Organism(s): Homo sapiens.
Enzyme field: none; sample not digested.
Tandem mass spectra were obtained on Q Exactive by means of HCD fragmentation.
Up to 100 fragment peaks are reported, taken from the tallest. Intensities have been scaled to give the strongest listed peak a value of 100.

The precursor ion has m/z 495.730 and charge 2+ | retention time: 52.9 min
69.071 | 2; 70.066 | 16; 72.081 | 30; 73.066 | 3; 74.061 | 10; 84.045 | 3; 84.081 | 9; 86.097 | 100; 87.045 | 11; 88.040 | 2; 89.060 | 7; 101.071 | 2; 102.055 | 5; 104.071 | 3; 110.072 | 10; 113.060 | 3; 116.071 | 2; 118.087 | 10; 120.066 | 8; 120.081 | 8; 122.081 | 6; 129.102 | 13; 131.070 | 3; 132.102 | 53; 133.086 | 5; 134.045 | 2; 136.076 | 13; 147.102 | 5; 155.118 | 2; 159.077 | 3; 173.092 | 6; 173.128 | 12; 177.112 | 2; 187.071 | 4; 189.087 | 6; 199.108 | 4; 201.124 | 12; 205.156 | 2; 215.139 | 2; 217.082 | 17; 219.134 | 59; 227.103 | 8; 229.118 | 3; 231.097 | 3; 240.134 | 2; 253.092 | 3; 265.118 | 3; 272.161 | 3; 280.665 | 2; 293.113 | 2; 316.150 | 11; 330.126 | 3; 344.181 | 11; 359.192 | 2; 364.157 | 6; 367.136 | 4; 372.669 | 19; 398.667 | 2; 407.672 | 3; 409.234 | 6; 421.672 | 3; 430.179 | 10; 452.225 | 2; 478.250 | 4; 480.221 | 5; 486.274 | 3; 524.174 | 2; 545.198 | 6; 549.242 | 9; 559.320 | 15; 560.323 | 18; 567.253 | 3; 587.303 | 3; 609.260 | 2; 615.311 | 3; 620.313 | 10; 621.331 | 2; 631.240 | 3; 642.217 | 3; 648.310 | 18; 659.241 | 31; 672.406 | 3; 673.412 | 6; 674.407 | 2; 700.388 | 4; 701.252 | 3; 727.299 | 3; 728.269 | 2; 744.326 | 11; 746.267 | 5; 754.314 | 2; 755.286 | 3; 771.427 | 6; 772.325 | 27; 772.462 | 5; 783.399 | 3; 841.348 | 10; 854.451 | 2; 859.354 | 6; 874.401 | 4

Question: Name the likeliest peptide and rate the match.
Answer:
1) YEHDNISL (0.99)

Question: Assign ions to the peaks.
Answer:
* 132.102 = y1
* 219.134 = y2
* 293.113 = b2
* 545.198 = b4
* 659.241 = b5
* 330.126 = b5(2+)
* 772.325 = b6
* 859.354 = b7
* 201.124 = y2-H2O
* 642.217 = b5-NH3
* 754.314 = b6-H2O
* 841.348 = b7-H2O
* 421.672 = b7-NH3(2+)
* 265.118 = a2
* 744.326 = a6
* 253.092 = int HD
* 367.136 = int HDN
* 480.221 = int HDNI
* 84.045 = immonium E-H2O
* 86.097 = immonium L/I
* 88.040 = immonium D
* 102.055 = immonium E
* 110.072 = immonium H
* 136.076 = immonium Y